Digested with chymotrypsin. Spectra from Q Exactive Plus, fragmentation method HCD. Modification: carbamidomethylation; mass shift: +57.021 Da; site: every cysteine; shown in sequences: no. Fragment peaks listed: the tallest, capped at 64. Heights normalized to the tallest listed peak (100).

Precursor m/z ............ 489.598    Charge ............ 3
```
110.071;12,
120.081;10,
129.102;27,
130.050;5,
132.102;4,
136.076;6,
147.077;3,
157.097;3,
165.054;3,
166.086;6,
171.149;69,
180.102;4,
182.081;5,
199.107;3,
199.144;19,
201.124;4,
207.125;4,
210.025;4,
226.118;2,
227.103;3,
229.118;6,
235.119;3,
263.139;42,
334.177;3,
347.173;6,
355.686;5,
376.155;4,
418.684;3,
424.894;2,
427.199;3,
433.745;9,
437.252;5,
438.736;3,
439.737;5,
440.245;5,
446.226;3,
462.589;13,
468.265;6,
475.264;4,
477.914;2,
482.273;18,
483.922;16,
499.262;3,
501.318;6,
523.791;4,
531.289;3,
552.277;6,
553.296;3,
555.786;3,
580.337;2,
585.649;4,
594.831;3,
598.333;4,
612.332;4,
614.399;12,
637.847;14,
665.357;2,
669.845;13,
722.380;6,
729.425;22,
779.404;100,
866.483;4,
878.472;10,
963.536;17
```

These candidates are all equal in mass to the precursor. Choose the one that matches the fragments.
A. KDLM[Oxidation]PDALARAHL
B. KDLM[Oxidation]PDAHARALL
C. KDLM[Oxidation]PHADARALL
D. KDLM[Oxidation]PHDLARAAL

D: KDLM[Oxidation]PHDLARAAL.

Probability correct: 0.99
Peak assignments: immonium H at 110.07, y1 at 132.10, b2-H2O at 226.12, b2-NH3 at 227.10, internal DLM[Oxidation] at 376.16, b7-NH3²⁺ at 418.68, b7²⁺ at 427.20, y8²⁺ at 433.75, p-CH4SO³⁺ at 468.27, y9²⁺ at 482.27, p-NH3³⁺ at 483.92, y5 at 501.32, y10-CH4SO²⁺ at 523.79, y10²⁺ at 555.79, y11-CH4SO²⁺ at 580.34, y11²⁺ at 612.33, y6 at 614.40, y12-CH4SO²⁺ at 637.85, y12²⁺ at 669.85, y7 at 729.43, y8 at 866.48, y9 at 963.54